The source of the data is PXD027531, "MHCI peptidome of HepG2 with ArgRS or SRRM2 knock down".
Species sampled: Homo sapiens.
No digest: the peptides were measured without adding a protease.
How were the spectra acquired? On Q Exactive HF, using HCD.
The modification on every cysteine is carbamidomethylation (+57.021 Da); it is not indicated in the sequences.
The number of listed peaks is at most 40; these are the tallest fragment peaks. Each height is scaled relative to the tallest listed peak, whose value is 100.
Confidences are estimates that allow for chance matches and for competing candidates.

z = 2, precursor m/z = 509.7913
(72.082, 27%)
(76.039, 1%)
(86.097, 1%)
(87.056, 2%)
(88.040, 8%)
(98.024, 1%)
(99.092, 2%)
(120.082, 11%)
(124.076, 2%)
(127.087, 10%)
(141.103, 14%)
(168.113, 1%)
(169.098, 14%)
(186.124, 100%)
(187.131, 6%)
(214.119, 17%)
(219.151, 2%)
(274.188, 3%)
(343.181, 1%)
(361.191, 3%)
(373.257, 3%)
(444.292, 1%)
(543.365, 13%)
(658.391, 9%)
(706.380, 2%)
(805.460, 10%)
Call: NVFDGLVRV, 99%
Intensity explained: 79%
Backbone bonds with an ion: 5 of 8
From protein: Apolipoprotein B-100 (APOB, P04114)
Protein positions: 4170-4178
Organism: Homo sapiens
Observed mass: 1017.568 Da
Residues whose order the peaks leave open: N1-V2, G5-L6, R8-V9
Identified fragments: V immonium = 72.082 | L/I immonium = 86.097 | a(1) = 87.056 | D immonium = 88.040 | F immonium = 120.082 | a(2) = 186.124 | b(2) = 214.119 | y(2) = 274.188 | b(3)-H2O = 343.181 | b(3) = 361.191 | y(3) = 373.257 | y(5) = 543.365 | y(6) = 658.391 | y(7) = 805.460